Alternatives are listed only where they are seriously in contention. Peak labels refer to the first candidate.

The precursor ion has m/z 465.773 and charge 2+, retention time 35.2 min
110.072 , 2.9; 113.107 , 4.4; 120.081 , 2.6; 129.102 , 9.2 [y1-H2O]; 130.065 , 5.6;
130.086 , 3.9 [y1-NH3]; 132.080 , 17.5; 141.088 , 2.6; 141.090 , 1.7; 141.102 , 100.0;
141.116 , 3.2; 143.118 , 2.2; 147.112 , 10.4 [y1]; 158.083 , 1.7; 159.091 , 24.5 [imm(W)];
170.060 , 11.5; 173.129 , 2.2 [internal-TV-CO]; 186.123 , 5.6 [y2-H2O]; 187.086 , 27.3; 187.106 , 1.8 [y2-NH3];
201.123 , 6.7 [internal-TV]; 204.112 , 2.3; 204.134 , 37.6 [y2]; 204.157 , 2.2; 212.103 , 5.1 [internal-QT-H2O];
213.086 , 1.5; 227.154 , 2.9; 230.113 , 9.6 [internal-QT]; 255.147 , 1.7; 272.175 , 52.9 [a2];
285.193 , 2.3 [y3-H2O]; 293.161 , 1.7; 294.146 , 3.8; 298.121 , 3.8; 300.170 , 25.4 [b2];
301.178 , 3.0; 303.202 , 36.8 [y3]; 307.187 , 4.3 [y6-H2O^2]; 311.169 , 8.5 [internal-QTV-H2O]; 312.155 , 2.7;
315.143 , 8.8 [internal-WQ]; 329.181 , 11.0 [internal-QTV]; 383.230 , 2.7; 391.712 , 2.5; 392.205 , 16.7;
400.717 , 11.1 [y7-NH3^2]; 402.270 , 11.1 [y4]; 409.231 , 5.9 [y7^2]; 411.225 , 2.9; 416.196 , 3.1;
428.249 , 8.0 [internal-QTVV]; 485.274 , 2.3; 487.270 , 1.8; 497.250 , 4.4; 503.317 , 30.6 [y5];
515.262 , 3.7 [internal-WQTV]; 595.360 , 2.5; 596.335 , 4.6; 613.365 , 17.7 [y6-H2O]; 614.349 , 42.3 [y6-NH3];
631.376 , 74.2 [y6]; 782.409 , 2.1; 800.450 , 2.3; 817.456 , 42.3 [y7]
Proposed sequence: LWQTVVGK (almost certain)
Backbone bonds with an ion: 7 of 7; Precursor neutral mass: 929.531 Da; Residues the ladder does not order: none

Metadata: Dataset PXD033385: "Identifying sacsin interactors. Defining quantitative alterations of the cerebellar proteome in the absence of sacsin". Organisms in this study: Homo sapiens and Mus musculus. Sample details: strain: C57BL/6; material: cerebellum; genotype: wild type; extract: whole tissue lysate (8 M urea); method: Orbitrap Exploris 480. Digestion: trypsin. The data were collected using HCD fragmentation.